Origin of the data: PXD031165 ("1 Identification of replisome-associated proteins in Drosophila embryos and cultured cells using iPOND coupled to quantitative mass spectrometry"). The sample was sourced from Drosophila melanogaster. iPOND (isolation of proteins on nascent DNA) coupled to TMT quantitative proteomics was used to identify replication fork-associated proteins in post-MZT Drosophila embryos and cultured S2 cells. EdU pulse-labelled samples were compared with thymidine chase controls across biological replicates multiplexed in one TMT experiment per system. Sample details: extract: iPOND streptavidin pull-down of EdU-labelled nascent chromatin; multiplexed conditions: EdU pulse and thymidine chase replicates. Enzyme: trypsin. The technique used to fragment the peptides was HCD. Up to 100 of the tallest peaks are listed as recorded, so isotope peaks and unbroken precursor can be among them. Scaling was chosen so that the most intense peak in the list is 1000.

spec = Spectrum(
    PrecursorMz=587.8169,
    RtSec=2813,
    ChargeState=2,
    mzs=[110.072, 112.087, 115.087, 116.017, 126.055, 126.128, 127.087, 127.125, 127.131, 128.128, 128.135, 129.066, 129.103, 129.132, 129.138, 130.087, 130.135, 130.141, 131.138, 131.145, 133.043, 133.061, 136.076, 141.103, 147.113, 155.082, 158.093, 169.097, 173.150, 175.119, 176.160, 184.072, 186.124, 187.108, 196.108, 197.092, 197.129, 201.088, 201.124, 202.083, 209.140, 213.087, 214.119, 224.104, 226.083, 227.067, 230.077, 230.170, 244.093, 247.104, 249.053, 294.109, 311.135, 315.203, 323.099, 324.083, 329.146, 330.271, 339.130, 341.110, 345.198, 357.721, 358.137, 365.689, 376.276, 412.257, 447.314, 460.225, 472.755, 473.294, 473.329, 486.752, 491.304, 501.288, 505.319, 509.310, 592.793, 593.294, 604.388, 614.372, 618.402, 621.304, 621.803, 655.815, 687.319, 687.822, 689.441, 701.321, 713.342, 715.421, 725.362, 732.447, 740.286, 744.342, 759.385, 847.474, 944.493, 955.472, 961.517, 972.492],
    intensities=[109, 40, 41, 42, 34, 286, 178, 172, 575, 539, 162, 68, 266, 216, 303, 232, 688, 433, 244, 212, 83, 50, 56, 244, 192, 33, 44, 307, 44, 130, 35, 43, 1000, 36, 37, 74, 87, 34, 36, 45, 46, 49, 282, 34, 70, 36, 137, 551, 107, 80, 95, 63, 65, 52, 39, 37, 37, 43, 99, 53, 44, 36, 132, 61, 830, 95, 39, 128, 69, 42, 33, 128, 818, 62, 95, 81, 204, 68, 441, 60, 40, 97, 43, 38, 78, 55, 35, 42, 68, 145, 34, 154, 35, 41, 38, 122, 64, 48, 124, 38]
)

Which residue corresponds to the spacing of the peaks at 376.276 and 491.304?
The separation is 115.028, consistent with aspartate (D) at residue mass 115.027.

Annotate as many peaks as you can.
126.13 tag reporter
127.13 tag reporter
127.13 tag reporter
128.13 tag reporter
128.14 tag reporter
129.13 tag reporter
129.14 tag reporter
130.14 tag reporter
130.14 tag reporter
131.14 tag reporter
131.15 tag reporter
186.12 a2+
196.11 b2-H2O+
197.09 b2-NH3+
202.08 internal ND-CO
214.12 b2+
230.08 internal ND
230.17 whole tag
244.09 internal DQ
311.14 b3-NH3+
329.15 internal VND
357.72 y4-H2O++
358.14 internal NDQ
376.28 y1+
473.29 y2-H2O+
491.30 y2+
604.39 y3+
715.42 y4-NH3+
732.45 y4+
847.47 y5+
944.49 y6-NH3+
961.52 y6+

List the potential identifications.
1) NVNDQIDK[TMT6plex] (0.99)

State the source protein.
MICOS complex subunit Mic60 (Mitofilin, P91928), residues 128 to 135.

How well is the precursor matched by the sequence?
We calculate m/z 587.8169, so the error is 0.0 ppm.